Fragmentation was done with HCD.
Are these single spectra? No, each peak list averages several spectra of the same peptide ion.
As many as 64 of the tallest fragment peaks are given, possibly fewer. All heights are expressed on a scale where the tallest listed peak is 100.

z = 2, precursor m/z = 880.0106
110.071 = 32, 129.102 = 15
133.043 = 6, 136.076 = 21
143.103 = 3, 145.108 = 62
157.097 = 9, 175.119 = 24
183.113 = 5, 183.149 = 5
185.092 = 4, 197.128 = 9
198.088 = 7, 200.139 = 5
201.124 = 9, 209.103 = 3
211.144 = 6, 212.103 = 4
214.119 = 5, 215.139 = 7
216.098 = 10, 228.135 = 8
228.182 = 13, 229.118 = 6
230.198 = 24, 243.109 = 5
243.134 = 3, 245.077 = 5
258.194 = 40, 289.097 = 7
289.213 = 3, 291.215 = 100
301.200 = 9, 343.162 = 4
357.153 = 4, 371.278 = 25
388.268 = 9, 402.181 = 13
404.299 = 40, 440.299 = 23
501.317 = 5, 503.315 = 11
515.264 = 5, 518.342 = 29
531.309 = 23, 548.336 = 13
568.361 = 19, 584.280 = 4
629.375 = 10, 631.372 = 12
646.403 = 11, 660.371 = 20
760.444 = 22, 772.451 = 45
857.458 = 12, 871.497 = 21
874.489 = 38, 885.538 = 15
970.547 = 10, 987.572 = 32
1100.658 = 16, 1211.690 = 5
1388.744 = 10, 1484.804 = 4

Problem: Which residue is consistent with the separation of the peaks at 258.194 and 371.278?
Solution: The residue matching the gap of 113.084 is leucine or isoleucine (L/I), residue mass 113.084.

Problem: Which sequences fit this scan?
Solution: [iTRAQ4plex]-ILC[Carbamidomethyl]QLLNNQNLK[iTRAQ4plex] (99%)

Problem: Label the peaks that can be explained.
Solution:
imm C(cam)	133.043
whole tag	145.108
internal LN-CO	200.139
internal LN	228.135
a_1+	230.198
internal NQ	243.109
b_1+	258.194
internal C[Carbamidomethyl]Q	289.097
y_1+	291.215
internal NNQ	357.153
b_2+	371.278
internal LC[Carbamidomethyl]Q	402.181
y_2+	404.299
y_3-NH3+	501.317
a_3+	503.315
internal LC[Carbamidomethyl]QL	515.264
y_3+	518.342
b_3+	531.309
y_4-NH3+	629.375
y_4+	646.403
y_5+	760.444
b_5+	772.451
y_6-NH3+	857.458
p-NH3++	871.497
y_6+	874.489
b_6+	885.538
y_7-NH3+	970.547
y_7+	987.572
y_8+	1100.658
y_9-NH3+	1211.690
y_10+	1388.744
y_11-NH3+	1484.804

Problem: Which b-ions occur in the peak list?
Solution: b1, b2, b3, b5 and b6.